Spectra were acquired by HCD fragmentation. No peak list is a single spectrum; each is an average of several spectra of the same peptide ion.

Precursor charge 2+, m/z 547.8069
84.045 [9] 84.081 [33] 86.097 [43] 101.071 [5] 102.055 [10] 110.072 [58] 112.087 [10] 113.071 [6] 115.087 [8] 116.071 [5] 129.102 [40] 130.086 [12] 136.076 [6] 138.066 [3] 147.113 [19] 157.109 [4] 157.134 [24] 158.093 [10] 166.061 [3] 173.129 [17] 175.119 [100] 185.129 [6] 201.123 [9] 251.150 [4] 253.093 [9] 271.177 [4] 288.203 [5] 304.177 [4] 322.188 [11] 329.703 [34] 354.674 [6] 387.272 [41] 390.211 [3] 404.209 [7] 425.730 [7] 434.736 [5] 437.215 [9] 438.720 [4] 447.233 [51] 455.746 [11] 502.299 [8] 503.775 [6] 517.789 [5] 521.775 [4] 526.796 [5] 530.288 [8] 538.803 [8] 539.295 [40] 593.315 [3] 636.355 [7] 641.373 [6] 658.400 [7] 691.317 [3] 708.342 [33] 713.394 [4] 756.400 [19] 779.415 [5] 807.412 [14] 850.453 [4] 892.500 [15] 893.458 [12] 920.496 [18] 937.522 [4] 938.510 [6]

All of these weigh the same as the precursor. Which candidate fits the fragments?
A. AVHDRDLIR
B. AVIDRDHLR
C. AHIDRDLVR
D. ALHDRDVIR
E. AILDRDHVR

Candidate D: ALHDRDVIR. Matched ions (b and y): 5 for A, 5 for B, 11 for C, 16 for D and 4 for E.

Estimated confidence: 99%
Fragment assignments:
imm. L/I 86.10
imm. H 110.07
imm. R-NH3 112.09
y(1)-H2O 157.11
a(2) 157.13
y(1)-NH3 158.09
y(1) 175.12
b(2) 185.13
int(LH) 251.15
int(HD) 253.09
y(2)-NH3 271.18
y(2) 288.20
b(3)-H2O 304.18
b(3) 322.19
y(5)^2+ 329.70
b(6)^2+ 354.67
y(3) 387.27
b(7)^2+ 404.21
b(4) 437.22
y(7)-NH3^2+ 447.23
y(7)^2+ 455.75
y(4) 502.30
y(8)-NH3^2+ 503.78
p-H2O^2+ 538.80
p-NH3^2+ 539.30
b(5) 593.32
y(5)-NH3 641.37
y(5) 658.40
b(6)-NH3 691.32
b(6) 708.34
y(6)-NH3 756.40
a(7) 779.42
b(7) 807.41
a(8) 892.50
y(7)-NH3 893.46
b(8) 920.50